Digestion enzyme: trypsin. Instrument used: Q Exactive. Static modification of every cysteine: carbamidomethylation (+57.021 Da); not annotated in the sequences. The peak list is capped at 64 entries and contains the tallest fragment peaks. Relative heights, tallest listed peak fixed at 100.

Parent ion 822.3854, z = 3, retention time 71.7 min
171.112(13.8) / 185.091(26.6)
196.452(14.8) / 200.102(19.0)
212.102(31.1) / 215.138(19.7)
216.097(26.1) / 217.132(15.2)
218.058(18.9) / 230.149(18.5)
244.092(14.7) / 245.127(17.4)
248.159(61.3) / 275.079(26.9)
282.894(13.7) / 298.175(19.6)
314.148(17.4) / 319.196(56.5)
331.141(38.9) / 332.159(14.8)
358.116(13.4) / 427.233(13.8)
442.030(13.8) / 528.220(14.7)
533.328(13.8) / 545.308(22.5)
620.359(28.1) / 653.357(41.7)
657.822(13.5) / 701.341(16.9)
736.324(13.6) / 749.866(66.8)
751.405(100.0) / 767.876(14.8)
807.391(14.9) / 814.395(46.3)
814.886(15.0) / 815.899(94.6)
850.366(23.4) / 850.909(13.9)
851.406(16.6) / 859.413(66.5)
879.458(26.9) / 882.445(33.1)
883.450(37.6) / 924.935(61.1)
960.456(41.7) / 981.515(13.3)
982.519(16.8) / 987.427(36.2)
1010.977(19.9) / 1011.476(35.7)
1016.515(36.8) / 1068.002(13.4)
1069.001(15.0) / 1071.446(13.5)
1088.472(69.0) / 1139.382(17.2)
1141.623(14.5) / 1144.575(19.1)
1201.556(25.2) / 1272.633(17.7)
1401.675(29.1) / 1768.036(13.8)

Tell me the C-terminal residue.
K, that is, lysine.

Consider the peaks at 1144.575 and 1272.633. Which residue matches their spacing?
The gap equals 128.058 and corresponds to glutamine (Q), which has a residue mass of 128.059.

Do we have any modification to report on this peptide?
No modification to report.

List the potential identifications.
LGCNTAMSPNFQQHCVSTIATK (prob. 99%)

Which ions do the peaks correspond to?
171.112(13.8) b2+ / 185.091(26.6) internal SP
196.452(14.8) none / 200.102(19.0) none
212.102(31.1) internal PN / 215.138(19.7) internal TI
216.097(26.1) internal NT / 217.132(15.2) none
218.058(18.9) internal GC / 230.149(18.5) y2-H2O+
244.092(14.7) none / 245.127(17.4) none
248.159(61.3) y2+ / 275.079(26.9) internal CN
282.894(13.7) none / 298.175(19.6) none
314.148(17.4) none / 319.196(56.5) y3+
331.141(38.9) b3+ / 332.159(14.8) none
358.116(13.4) none / 427.233(13.8) none
442.030(13.8) none / 528.220(14.7) b5-H2O+
533.328(13.8) y5+ / 545.308(22.5) none
620.359(28.1) y6+ / 653.357(41.7) none
657.822(13.5) none / 701.341(16.9) y12-H2O++
736.324(13.6) none / 749.866(66.8) none
751.405(100.0) none / 767.876(14.8) none
807.391(14.9) y14-NH3++ / 814.395(46.3) none
814.886(15.0) none / 815.899(94.6) y14++
850.366(23.4) none / 850.909(13.9) y15-NH3++
851.406(16.6) y15-NH3++ M+1 / 859.413(66.5) y15++
879.458(26.9) y8+ / 882.445(33.1) none
883.450(37.6) none / 924.935(61.1) y16++
960.456(41.7) y17++ / 981.515(13.3) none
982.519(16.8) none / 987.427(36.2) none
1010.977(19.9) y18++ / 1011.476(35.7) y18++ M+1
1016.515(36.8) y9+ / 1068.002(13.4) y19++
1069.001(15.0) none / 1071.446(13.5) none
1088.472(69.0) none / 1139.382(17.2) none
1141.623(14.5) none / 1144.575(19.1) y10+
1201.556(25.2) none / 1272.633(17.7) y11+
1401.675(29.1) y12-H2O+ / 1768.036(13.8) none

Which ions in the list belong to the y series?
y2, y3, y5, y6, y8, y9, y10, y11, y14, y15, y16, y17, y18 and y19.

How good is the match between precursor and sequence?
Against the calculated m/z of 822.3839, the error is +1.9 ppm.

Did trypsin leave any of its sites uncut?
It has none.

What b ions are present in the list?
b2 and b3.